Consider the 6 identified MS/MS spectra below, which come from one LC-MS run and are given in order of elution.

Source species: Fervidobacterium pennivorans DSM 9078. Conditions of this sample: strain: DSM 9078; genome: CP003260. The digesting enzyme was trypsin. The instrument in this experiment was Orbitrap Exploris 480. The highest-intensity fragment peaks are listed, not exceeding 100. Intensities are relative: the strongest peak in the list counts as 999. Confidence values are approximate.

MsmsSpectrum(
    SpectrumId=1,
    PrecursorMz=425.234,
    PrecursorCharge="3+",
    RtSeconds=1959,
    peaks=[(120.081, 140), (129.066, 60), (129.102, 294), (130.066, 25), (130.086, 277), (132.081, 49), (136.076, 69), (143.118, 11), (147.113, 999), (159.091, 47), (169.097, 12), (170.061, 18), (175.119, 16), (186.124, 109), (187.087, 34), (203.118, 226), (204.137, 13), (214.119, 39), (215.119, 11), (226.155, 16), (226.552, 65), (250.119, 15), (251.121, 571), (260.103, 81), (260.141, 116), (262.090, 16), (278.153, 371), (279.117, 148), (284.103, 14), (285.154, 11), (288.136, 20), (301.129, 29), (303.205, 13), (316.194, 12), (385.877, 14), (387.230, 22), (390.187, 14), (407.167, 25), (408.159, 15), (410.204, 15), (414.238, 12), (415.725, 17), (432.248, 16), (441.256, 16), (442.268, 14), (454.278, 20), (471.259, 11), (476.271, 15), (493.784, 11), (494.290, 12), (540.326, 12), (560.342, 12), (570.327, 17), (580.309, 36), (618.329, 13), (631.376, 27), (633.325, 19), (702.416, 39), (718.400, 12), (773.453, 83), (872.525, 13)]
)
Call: TWNVAAAKEVGK
P(correct): 0.99
Other candidates: none found
Marked peaks: y1 = 147.113 | y1-H2O = 129.102 | y1-NH3 = 130.086 | a2 = 260.141 | y2-H2O = 186.124 | y8 = 773.453 | immonium W = 159.091 | int(AAA) = 214.119 | y7 = 702.416 | y6 = 631.376 | y8++ = 387.230 | b2 = 288.136 | y4 = 432.248 | y3 = 303.205 | y9 = 872.525 | y2 = 204.137 | y4-H2O = 414.238 | y5 = 560.342 | y6++ = 316.194 | y10++ isotope = 494.290 | int(NVA) = 285.154 | y10++ = 493.784

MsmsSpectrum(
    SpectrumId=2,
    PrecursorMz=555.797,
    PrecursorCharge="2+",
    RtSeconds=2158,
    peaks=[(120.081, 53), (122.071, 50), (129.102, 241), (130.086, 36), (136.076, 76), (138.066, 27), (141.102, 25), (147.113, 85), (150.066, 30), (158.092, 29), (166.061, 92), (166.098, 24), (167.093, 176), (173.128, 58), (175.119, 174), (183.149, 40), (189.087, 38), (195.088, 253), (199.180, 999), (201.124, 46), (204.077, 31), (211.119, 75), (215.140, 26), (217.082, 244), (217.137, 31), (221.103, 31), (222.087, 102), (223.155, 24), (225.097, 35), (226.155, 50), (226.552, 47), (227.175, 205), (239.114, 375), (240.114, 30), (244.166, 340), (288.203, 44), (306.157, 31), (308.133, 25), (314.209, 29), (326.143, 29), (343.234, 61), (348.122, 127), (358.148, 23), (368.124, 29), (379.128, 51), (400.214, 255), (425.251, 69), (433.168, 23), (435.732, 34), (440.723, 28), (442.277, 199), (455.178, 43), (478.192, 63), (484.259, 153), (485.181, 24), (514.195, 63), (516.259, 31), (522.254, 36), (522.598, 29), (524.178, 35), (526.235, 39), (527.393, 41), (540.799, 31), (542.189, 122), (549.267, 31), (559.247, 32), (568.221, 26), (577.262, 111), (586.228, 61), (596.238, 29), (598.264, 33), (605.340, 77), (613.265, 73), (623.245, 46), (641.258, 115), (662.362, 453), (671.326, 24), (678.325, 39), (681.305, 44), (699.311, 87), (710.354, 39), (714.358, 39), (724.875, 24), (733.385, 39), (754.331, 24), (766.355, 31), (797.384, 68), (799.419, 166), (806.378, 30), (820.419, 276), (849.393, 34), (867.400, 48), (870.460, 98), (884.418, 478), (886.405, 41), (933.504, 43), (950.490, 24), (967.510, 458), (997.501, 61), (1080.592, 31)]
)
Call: IISSGM(ox)YVPK
P(correct): 0.99
Other candidates: none found
Marked peaks: a2 = 199.180 | y8 = 884.418 | y2 = 244.166 | y8-CH4SO = 820.419 | y1-H2O = 129.102 | b2 = 227.175 | y1 = 147.113 | immonium Y = 136.076 | y7 = 797.384 | y3 = 343.234 | y9 = 997.501 | int(SSGM(ox)) = 379.128 | y2-H2O = 226.155 | y8-NH3 = 867.400 | y9-CH4SO = 933.504 | y6 = 710.354 | y7-CH4SO = 733.385 | y1-NH3 = 130.086 | b3 = 314.209 | int(GM(ox)Y) = 368.124

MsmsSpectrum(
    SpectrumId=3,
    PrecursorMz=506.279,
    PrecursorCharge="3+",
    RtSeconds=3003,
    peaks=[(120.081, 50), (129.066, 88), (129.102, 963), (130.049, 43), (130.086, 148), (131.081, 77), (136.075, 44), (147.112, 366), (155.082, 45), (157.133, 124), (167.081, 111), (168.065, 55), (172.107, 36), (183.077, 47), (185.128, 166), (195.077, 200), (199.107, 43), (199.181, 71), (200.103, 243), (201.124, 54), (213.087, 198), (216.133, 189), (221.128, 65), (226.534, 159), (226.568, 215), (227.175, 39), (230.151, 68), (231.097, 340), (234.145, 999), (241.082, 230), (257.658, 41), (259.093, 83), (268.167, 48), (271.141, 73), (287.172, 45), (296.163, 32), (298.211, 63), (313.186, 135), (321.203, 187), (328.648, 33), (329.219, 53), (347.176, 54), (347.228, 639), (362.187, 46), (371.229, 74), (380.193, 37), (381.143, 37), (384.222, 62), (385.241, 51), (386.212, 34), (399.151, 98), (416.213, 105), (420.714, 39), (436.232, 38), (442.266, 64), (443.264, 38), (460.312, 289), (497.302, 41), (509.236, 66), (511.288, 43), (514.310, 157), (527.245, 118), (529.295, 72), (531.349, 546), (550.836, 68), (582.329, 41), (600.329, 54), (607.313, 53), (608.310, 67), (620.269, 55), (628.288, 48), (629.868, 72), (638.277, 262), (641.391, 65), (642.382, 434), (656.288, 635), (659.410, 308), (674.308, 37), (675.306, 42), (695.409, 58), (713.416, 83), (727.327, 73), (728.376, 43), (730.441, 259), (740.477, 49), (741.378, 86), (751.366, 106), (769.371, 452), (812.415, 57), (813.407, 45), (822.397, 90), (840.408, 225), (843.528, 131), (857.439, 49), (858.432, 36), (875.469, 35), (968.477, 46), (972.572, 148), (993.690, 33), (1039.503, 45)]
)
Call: EEGTKELAQAIISK
P(correct): 0.99
Other candidates: none found
Marked peaks: y2 = 234.145 | y1-H2O = 129.102 | y3 = 347.228 | b6-H2O = 656.288 | y5 = 531.349 | b7-H2O = 769.371 | y6-NH3 = 642.382 | y1 = 147.112 | a2 = 231.097 | y6 = 659.410 | y4 = 460.312 | y7 = 730.441 | int(AQ) = 200.103 | b2-H2O = 241.082 | b8-H2O = 840.408 | y2-H2O = 216.133 | y6-H2O++ = 321.203 | int(LA) = 185.128 | y1-NH3 = 130.086 | y9 = 972.572 | int(LAQ) = 313.186 | y8 = 843.528 | int(LA-CO) = 157.133 | b5-H2O = 527.245 | int(EGTK) = 416.213 | b4-H2O = 399.151 | b2 = 259.093 | y7-NH3 = 713.416 | int(KEL) = 371.229 | int(AQA) = 271.141 | y12++ = 629.868 | int(II-CO) = 199.181 | y10++ = 550.836 | int(TK) = 230.151 | y6-H2O = 641.391 | int(KELA) = 442.266 | int(AII) = 298.211 | int(LAQA) = 384.222 | int(IS) = 201.124 | y3-H2O = 329.219 | int(AIIS) = 385.241 | int(GTK) = 287.172 | b10-H2O = 1039.503 | int(II) = 227.175 | int(AQ-CO) = 172.107 | b6-H2O++ = 328.648

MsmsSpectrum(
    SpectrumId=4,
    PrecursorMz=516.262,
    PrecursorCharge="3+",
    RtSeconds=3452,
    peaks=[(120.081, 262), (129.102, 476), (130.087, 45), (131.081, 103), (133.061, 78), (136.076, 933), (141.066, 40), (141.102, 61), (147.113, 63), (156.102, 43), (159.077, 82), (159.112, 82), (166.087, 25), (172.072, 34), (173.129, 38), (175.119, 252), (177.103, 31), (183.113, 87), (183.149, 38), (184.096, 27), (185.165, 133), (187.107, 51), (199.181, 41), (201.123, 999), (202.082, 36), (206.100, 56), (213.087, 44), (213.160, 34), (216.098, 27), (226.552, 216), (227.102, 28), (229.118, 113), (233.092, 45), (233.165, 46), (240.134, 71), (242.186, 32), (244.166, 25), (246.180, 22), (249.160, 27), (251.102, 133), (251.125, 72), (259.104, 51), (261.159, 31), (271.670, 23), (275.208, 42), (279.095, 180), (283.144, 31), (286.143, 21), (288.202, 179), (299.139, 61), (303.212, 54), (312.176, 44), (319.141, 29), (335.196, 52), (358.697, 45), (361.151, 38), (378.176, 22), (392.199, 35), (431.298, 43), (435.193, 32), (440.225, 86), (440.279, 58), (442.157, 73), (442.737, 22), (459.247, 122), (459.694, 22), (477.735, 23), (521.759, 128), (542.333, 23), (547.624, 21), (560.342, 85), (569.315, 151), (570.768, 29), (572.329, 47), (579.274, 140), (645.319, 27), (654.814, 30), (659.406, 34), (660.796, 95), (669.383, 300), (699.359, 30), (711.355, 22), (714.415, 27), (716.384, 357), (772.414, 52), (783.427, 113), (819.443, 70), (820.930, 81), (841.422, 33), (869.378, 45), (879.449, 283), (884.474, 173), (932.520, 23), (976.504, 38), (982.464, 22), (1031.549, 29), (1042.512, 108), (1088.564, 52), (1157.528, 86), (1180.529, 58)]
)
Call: GTVSNGFTNPLFHR
P(correct): 0.99
Other candidates: none found
Marked peaks: y5 = 669.383 | immonium F = 120.081 | y1 = 175.119 | y7 = 884.474 | y3 = 459.247 | y6 = 783.427 | a2 = 131.081 | b2 = 159.077 | b3-H2O = 240.134 | y5++ = 335.196 | y9 = 1088.564 | y4 = 572.329 | y2 = 312.176 | b2-H2O = 141.066 | y8 = 1031.549 | y11++ = 645.319 | y7++ = 442.737

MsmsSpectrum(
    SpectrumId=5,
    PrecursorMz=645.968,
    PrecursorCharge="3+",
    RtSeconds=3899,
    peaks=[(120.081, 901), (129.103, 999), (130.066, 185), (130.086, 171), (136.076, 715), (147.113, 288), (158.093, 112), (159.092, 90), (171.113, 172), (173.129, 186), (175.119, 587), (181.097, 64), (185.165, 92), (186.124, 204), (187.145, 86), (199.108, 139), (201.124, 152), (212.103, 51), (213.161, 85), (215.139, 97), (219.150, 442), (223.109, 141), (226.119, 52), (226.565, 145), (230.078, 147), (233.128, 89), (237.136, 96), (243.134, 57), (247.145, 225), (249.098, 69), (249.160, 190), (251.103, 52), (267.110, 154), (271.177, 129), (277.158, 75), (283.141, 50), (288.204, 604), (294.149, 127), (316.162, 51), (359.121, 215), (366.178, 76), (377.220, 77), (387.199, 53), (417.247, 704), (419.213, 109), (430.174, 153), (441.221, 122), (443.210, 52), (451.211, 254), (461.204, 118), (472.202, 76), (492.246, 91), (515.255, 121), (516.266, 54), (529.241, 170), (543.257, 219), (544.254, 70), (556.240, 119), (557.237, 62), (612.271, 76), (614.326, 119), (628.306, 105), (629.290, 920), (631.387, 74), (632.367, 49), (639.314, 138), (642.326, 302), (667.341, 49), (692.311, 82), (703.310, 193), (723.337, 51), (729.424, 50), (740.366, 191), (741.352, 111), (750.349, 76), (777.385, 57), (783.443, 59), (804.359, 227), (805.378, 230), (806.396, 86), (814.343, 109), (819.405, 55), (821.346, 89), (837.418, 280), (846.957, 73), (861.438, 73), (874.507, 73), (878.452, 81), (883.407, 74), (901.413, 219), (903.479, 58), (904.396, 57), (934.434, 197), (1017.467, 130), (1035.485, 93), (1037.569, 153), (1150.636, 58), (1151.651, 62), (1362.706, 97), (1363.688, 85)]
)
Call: IYEHVYETPTFDFM(ox)K
P(correct): 0.99
Other candidates: none found
Marked peaks: y1-H2O = 129.103 | immonium F = 120.081 | immonium Y = 136.076 | b5 = 642.326 | y1 = 147.113 | y7-CH4SO = 837.418 | y7++ = 451.211 | b6 = 805.378 | y6 = 804.359 | y7 = 901.413 | b4 = 543.257 | b7 = 934.434 | y5 = 703.310 | y6-CH4SO = 740.366 | a2 = 249.160 | y1-NH3 = 130.086 | int(YEHV) = 529.241 | int(YEH) = 430.174 | y5-CH4SO = 639.314 | b8-H2O = 1017.467 | y2 = 294.149 | y3 = 441.221 | y4 = 556.240 | int(PTFD) = 461.204 | y7-CH4SO++ = 419.213 | b8 = 1035.485 | y4-CH4SO = 492.246 | y3-CH4SO = 377.220 | int(EHV) = 366.178 | b2 = 277.158 | y7-H2O = 883.407

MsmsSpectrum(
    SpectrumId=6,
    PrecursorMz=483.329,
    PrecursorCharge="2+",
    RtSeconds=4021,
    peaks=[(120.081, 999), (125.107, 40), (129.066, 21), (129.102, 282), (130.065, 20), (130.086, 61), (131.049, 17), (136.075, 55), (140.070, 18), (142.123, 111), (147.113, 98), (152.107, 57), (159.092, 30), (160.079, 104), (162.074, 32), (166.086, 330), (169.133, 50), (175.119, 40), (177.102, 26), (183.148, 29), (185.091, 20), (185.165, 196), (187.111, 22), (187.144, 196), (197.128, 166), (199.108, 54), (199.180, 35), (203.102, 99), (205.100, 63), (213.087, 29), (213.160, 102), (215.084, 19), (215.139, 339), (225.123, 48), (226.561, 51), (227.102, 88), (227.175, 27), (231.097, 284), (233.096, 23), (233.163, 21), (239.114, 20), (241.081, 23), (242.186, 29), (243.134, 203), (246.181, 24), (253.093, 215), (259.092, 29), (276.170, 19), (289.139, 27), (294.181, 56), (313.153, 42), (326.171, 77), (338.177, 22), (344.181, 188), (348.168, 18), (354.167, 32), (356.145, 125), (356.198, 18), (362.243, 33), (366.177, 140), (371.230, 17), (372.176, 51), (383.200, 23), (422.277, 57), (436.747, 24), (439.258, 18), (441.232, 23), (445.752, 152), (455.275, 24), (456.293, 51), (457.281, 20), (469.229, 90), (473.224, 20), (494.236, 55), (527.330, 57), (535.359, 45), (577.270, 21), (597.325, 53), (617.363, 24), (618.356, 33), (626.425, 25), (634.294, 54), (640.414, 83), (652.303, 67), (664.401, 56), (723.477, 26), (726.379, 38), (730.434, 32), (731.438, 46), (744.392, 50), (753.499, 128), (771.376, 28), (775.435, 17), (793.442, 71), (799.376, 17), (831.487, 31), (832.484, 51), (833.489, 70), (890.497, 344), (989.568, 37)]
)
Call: VIILAPIAR
P(correct): 0.90
Other candidates: none found
Marked peaks: a2 = 185.165 | y7 = 753.499 | b2 = 213.160 | y6 = 640.414 | y5 = 527.330 | y4 = 456.293 | y1 = 175.119
Apparently also in the isolation window: LTELVPEELKFK (3+), giving y1 = 147.113 | b2 = 215.139 | y2 = 294.181 | b3 = 344.181 | y3 = 422.277 | y4 = 535.359 | y5 = 664.401 | y6 = 793.442 | y7 = 890.497 | y8 = 989.568